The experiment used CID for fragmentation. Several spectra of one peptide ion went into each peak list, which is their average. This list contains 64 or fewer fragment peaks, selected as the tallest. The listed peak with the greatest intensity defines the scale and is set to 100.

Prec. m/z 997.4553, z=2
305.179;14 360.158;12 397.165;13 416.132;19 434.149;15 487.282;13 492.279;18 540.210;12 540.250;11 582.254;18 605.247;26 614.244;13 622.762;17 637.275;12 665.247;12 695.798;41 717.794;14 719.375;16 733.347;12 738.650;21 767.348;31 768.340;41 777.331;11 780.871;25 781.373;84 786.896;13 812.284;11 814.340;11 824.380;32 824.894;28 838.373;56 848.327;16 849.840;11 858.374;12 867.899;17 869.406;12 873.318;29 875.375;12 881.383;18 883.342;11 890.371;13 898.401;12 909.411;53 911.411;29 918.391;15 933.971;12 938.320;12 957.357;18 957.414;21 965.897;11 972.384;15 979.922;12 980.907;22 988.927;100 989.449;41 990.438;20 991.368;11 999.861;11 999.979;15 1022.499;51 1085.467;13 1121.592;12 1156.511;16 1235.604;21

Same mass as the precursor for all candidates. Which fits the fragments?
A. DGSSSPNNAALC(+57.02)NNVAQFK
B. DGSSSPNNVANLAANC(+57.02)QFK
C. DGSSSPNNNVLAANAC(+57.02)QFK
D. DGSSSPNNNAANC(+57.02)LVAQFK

It's C: DGSSSPNNNVLAANAC(+57.02)QFK.

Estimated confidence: 0.99
Peak annotations: {"416.132": "b5-H2O", "434.149": "b5", "582.254": "y4", "767.348": "y6", "780.871": "y14++", "824.380": "y15++", "824.894": "y15++ iso1", "838.373": "y7", "867.899": "y16++", "873.318": "b9", "909.411": "y8", "911.411": "y17++", "972.384": "b10", "988.927": "parent-NH3++", "1022.499": "y9", "1085.467": "b11", "1156.511": "b12", "1235.604": "y11"}